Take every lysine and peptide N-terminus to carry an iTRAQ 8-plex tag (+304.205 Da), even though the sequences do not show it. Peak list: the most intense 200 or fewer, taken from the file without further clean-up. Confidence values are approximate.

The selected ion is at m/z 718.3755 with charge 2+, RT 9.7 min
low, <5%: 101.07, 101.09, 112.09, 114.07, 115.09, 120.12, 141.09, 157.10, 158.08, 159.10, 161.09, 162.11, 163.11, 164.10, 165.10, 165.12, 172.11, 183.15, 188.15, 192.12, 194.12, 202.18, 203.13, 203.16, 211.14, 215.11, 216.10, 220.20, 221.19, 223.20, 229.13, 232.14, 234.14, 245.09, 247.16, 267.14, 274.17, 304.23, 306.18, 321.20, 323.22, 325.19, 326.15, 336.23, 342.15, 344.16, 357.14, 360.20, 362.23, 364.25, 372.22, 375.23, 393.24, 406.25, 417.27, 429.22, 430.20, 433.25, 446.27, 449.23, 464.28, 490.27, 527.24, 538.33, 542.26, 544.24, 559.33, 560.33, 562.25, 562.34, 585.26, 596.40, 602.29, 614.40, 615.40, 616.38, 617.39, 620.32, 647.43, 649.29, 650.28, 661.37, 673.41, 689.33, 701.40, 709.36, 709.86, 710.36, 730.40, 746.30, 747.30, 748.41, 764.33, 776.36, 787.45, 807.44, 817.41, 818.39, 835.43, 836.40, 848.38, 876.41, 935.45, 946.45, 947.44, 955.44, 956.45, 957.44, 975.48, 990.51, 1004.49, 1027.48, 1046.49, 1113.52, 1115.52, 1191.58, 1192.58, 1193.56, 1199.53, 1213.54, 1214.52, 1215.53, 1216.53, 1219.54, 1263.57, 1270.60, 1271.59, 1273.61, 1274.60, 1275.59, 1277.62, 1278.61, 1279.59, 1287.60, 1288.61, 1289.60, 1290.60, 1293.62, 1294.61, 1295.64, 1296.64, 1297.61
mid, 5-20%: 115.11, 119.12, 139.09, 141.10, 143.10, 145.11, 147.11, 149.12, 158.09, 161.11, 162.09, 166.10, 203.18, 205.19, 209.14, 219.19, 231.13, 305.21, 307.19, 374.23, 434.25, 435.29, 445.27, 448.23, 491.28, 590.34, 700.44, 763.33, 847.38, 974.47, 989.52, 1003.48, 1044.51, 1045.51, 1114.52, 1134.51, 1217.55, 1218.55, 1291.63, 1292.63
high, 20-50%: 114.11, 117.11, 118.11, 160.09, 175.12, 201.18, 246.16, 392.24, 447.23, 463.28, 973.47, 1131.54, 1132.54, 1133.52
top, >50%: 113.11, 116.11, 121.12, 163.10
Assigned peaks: 175.12 y1 +R, 232.14 y2 +G, 360.20 y3 +Q, 447.23 y4 +S, 562.25 y5 +D, 649.29 y6 +S, 763.33 y7 +N, 876.41 y8 +L, 973.47 y9 +P, 1044.51 y10 +A, 392.24 b1 +S, 463.28 b2 +A, 560.33 b3 +P, 673.41 b4 +L, 787.45 b5 +N, 989.52 b7 +SD, 158.09 y1-NH3, 215.11 y2-NH3, 429.22 y4-H2O, 430.20 y4-NH3, 544.24 y5-H2O, 746.30 y7-NH3, 955.44 y9-H2O, 956.45 y9-NH3, 1027.48 y10-NH3, 445.27 b2-H2O, 364.25 a1, 435.29 a2, 709.36 prec-H2O++, 709.86 prec-NH3++, 325.19 int PLN, 527.24 int PLNSD, 101.07 Q immonium, 112.09 R-NH3 immonium, 305.21 cleaved tag, 113.11 tag reporter, 114.11 tag reporter, 115.11 tag reporter, 116.11 tag reporter, 117.11 tag reporter, 118.11 tag reporter, 119.12 tag reporter, 120.12 tag reporter, 121.12 tag reporter, 393.24 b1 iso1, 446.27 b2-H2O iso1, 448.23 y4 iso1, 449.23 y4 iso2, 464.28 b2 iso1, 710.36 prec-NH3++ iso1, 747.30 y7-NH3 iso1, 974.47 y9 iso1, 975.48 y9 iso2, 1045.51 y10 iso1
Peptide: SAPLNSDSQGR
Reliability: 99%
Not ruled out: none
Mods: only the fixed ones | Chemical formula: C51[13C]7H98N19[15N]O22 | Monoisotopic mass: 1434.7370 Da | Precursor mass error: -0.4 ppm | Bond coverage: 10 of 10 | Observed mass: 1434.736 Da
Probably mixed in: EGVASSPGSDAR [z=2] - 246.16 y2, 491.28 b2, 590.34 b3, 602.29 y6, 748.41 b5, 776.36 y8, 847.38 y9, 1003.48 y11, 1191.58 b10

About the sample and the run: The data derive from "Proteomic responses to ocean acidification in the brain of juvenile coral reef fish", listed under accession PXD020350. Sample source (organism): Acanthochromis polyacanthus. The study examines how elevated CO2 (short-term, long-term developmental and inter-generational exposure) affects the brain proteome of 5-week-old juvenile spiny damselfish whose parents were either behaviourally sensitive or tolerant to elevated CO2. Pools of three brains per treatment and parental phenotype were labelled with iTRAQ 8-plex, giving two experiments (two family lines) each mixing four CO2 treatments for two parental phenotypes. Sample details: material: whole brain; time: juvenile, 5 weeks old; extract: protein, tryptic peptides, SCX fractionated; mixed channels: control and elevated CO2 (short-term, long-term, inter-generational) for sensitive and tolerant parental phenotypes. Proteolysis was carried out with trypsin. The mass spectrometer was Q Exactive HF.